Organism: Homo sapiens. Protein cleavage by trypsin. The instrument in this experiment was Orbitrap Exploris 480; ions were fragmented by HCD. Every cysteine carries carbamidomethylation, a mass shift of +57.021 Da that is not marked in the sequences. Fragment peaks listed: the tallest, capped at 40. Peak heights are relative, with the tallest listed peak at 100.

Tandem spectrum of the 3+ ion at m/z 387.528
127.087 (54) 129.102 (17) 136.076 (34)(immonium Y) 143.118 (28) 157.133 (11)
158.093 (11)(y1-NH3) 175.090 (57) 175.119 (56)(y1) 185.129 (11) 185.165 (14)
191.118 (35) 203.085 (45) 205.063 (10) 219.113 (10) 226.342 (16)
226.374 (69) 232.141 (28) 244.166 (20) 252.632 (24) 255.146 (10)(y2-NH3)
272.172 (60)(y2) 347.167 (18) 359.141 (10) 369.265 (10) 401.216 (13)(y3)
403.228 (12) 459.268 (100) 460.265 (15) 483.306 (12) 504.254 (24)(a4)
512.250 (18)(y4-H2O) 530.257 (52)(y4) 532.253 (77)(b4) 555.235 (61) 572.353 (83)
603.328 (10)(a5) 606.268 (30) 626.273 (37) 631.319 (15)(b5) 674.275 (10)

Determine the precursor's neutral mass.
1159.562 Da, calculated as (m/z − 1.00728) × 3.

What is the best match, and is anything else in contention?
DRPYVEEPR
Reliability: very strong, 99%

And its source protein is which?
Disks large homolog 5 (DLG5, Q8TDM6), residues 1341 to 1349.